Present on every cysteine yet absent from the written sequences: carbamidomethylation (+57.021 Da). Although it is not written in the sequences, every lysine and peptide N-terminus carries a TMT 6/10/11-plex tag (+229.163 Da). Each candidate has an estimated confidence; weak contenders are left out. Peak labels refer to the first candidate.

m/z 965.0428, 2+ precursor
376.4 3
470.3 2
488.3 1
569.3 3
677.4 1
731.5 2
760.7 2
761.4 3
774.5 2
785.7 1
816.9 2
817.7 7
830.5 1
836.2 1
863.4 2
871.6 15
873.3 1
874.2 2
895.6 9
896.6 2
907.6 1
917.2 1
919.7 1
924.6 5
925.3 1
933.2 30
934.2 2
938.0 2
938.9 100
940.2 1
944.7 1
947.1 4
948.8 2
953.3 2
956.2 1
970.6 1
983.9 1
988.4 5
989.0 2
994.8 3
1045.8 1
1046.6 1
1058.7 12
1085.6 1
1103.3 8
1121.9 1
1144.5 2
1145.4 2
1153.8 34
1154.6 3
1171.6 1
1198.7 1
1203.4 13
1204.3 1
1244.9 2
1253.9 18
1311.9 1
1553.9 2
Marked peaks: y1 (376.4), y5 (774.5), y6 (871.6), b7 (1058.7), b12 (1553.9)
Ranking:
- IM[Oxidation]QLLDVPPGEDK, probable, 90%
Modified residues: oxidation on M2 | Elemental formula: C80[13C]8H147N17[15N]2O26S | Calculated mass: 1928.0694 Da | Error: +0.8 ppm | Matched intensity: 10% | Protein match: Phenylalanine--tRNA ligase beta subunit (FARSB, Q9NSD9) | Species: Homo sapiens

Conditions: Organism: Homo sapiens. Conditions of this sample: run type: fraction series; strain: Jurkat; material: cells; health: T-cell acute lymphoblastic leukemia cell line; time: 4 hours; tmt channels: vehicle (DMSO) x3, ALV1 1 µM, ALV2 1 µM; fraction: 19. Digestion of the proteins employed trypsin. The instrument was Orbitrap Fusion Lumos, and the fragmentation method was CID. Low-resolution MS/MS; allow 0.5 m/z on fragment masses.